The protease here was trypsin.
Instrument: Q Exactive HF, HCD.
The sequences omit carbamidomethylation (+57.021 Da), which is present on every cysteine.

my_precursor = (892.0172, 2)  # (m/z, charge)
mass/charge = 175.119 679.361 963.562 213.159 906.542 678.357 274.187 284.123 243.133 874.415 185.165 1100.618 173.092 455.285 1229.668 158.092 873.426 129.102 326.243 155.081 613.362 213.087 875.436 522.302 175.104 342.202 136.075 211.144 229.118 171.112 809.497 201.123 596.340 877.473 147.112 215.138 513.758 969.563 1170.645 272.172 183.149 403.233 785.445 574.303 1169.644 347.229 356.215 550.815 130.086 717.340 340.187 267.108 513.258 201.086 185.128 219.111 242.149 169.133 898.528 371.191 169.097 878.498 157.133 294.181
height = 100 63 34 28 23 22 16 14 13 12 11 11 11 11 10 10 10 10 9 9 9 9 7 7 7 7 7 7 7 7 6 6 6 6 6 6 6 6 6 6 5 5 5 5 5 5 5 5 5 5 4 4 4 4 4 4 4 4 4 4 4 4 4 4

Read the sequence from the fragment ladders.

At charge 2+, a precursor m/z of 892.0172 gives a neutral mass of 1782.020 Da.

Here is the y series, read from the C-terminus and starting from water plus a proton (19.018):
y1 175.119: +156.101 = R
y2 274.187: +99.068 = V
y3 403.233: +129.046 = E
y5 613.362: +210.129 = a gap (could be L/I + P, in either order)
y7 809.497: +196.135 = a gap (could be P + V, in either order)
y8 906.542: +97.045 = P
y9 963.562: +57.020 = G
y10 1100.618: +137.056 = H
y11 1229.668: +129.050 = E
The whole peptide (MH+) lies 553.36 above the last y ion, matching a stretch that the mass alone does not identify

The b series is read from the N-terminus and starts from a proton (1.007):
b2 213.159: +212.152 = a gap (could be L/I + V, in either order)
b3 326.243: +113.084 = L/I
b4 455.285: +129.042 = E
b? 877.473: +422.188 = a stretch that the mass alone does not identify
b? 1170.645: +293.172 = a gap (could be H + R, in either order)

From b 455.285, y 1229.668 and the neutral mass: 99.08 = V

That gives (212.152 Da)LEVEHGP(196.135 Da)(210.129 Da)EVR; these steps do not settle the rest. Read L as L or I.

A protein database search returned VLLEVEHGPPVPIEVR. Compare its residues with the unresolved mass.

212.152 Da is VL, whose residues add up to 212.152.
196.135 Da is PV, whose residues add up to 196.121.
210.129 Da is PI, whose residues add up to 210.137.
Peptide mass: 1782.004 Da (calculated).

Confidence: almost certain
Fragment matches:
m/z 175.119: y1
m/z 963.562: y9
m/z 213.159: b2
m/z 906.542: y8
m/z 274.187: y2
m/z 243.133: int(LE)
m/z 185.165: a2
m/z 1100.618: y10
m/z 455.285: b4
m/z 1229.668: y11
m/z 158.092: y1-17
m/z 326.243: b3
m/z 155.081: int(GP)
m/z 613.362: y5
m/z 342.202: int(LEV)
m/z 211.144: int(PI)
m/z 229.118: int(EV)
m/z 809.497: y7
m/z 201.123: int(EV-28)
m/z 596.340: y5-17
m/z 877.473: b8
m/z 215.138: int(LE-28)
m/z 1170.645: b11
m/z 183.149: int(PI-28)
m/z 403.233: y3
m/z 356.215: int(LLE)
m/z 550.815: y10^2
m/z 340.187: int(PIE)
m/z 267.108: int(EH)
m/z 294.181: int(PPV)